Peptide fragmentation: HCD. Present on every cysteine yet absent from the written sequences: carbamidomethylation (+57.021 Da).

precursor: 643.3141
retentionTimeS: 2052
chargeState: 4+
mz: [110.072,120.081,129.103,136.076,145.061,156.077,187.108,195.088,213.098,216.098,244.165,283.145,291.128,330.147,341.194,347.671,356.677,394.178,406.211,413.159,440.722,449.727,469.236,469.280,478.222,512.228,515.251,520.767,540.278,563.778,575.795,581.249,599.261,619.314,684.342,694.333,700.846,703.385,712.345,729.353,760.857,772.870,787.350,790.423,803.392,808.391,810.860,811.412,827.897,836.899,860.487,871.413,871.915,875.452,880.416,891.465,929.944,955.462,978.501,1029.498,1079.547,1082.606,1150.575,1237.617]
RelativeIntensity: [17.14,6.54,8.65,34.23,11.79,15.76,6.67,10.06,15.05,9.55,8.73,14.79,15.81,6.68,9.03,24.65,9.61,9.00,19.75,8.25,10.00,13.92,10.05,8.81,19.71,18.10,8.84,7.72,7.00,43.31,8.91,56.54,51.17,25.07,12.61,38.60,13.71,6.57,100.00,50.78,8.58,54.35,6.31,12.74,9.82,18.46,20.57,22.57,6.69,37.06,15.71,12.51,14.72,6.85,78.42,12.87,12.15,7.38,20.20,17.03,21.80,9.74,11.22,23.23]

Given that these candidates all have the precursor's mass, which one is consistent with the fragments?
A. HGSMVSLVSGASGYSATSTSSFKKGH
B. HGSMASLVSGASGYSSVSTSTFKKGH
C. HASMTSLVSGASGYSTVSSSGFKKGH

(A)
The b and y ions that match come to 31 for A, 7 for B and 5 for C.

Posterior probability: 99%
Fragment assignments:
m/z 712.35: b7
m/z 880.42: y18^2+
m/z 581.25: b6-H2O
m/z 772.87: y15^2+
m/z 599.26: b6
m/z 729.35: y14^2+
m/z 694.33: b7-H2O
m/z 836.90: y17^2+
m/z 136.08: imm. Y
m/z 619.31: y12^2+
m/z 347.67: b7-H2O^2+
m/z 1237.62: y12
m/z 811.41: b8
m/z 1079.55: y10
m/z 978.50: y9
m/z 406.21: b8^2+
m/z 808.39: y16^2+
m/z 512.23: b5
m/z 110.07: imm. H
m/z 291.13: b6-H2O^2+
m/z 156.08: y1
m/z 213.10: y2
m/z 871.92: y18-NH3^2+
m/z 449.73: b9^2+
m/z 700.85: y13^2+
m/z 891.47: y8
m/z 790.42: y7
m/z 871.41: y18-H2O^2+
m/z 929.94: y19^2+
m/z 145.06: internal-GS
m/z 1150.58: y11
m/z 195.09: b2
m/z 469.24: b10-H2O^2+
m/z 440.72: b9-H2O^2+
m/z 356.68: b7^2+
m/z 216.10: internal-SGA
m/z 341.19: y3
m/z 575.80: y11^2+
m/z 469.28: y4
m/z 413.16: b4
m/z 955.46: b10
m/z 540.28: y10^2+
m/z 827.90: y17-H2O^2+
m/z 187.11: internal-VS
m/z 703.39: y6
m/z 120.08: imm. F